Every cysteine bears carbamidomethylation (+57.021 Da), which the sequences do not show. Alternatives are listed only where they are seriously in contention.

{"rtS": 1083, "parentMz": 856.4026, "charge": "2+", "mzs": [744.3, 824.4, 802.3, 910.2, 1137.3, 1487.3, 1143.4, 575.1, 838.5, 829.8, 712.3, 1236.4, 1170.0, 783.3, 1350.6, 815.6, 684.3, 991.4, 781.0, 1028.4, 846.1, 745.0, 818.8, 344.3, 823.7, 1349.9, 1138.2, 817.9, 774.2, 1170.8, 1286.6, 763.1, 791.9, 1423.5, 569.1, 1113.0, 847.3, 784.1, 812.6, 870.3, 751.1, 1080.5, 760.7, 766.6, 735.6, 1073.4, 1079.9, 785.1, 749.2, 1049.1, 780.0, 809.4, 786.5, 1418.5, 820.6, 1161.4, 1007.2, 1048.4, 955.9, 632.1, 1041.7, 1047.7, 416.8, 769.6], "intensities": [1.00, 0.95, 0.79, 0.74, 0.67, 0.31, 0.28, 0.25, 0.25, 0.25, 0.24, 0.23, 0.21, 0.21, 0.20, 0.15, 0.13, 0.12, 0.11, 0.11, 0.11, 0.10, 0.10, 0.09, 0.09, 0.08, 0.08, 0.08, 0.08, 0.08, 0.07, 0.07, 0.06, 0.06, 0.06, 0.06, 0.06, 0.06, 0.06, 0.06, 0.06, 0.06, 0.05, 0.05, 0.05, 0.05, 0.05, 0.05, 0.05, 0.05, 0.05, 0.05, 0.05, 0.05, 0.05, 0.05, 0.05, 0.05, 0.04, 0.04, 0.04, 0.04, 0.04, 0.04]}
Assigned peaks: 569.1 [y4], 684.3 [y5], 910.2 [y7], 1080.5 [y9], 1137.3 [y10], 1236.4 [y11], 1350.6 [y12], 1487.3 [y13], 744.3 [y13²⁺], 575.1 [b5], 632.1 [b6], 802.3 [b8], 1028.4 [b10], 1143.4 [b11], 1418.5 [b13], 783.3 [b14²⁺], 1138.2 [y10+i]
Assignment: SHHNVGGLPEDM(+15.99)QFK (confidence 99%)
Mods: oxidation on M12
Elemental formula: C73H110N22O24S
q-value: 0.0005
Precursor neutral mass: 1710.791 Da
Residues the ladder does not order: S1-H2, G7-L8, P9-E10, M12-Q13

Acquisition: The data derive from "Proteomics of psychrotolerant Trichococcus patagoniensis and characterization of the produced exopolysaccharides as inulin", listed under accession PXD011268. The sample comes from Trichococcus patagoniensis. Recorded for this sample: strain: DSM 18806T; material: cells; treatment: growth at 30 °C; extract: French press lysate, in-gel tryptic digest; fraction: gel slice b. The proteins had been digested by trypsin. Tandem mass spectra were obtained on LTQ Orbitrap by means of CID fragmentation. Fragments were measured at unit resolution, so match them within 0.5 m/z.